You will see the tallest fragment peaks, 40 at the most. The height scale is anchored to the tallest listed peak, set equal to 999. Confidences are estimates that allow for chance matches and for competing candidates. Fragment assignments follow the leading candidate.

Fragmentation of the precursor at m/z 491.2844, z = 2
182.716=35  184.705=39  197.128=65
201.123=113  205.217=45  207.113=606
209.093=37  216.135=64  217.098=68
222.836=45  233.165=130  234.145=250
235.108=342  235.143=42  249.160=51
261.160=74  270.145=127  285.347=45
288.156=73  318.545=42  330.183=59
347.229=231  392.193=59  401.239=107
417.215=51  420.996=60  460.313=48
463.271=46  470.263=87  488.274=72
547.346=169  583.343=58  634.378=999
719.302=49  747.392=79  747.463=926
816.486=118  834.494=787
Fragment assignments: 234.145 is y2, 347.229 is y3, 460.313 is y4, 547.346 is y5, 634.378 is y6, 747.463 is y7, 834.494 is y8, 235.108 is b2, 216.135 is y2-H2O, 816.486 is y8-H2O, 217.098 is b2-H2O, 330.183 is b3-H2O, 417.215 is b4-H2O, 207.113 is a2, 201.123 is int(SI), 270.145 is int(SIS-H2O), 288.156 is int(SIS), 401.239 is int(ISSI)
Call: FSISSILSK
Reliability: very strong, 99%
Lower-ranked matches: none
PTMs: none | Molecular formula: C45H76N10O14 | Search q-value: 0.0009 | Protein: Nuclear migration protein NUM1 (NUM1, Q00402) | Species: Saccharomyces cerevisiae | Precursor neutral mass: 980.554 Da

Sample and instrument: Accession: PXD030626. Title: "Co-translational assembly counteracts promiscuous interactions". Sample organism: Saccharomyces cerevisiae. Conditions of this sample: material: affinity pull-down eluate. The peptides come from proteins digested with trypsin. MS/MS acquired on Orbitrap Fusion Lumos. Charge deconvolution was applied to those fragments whose charge was readable.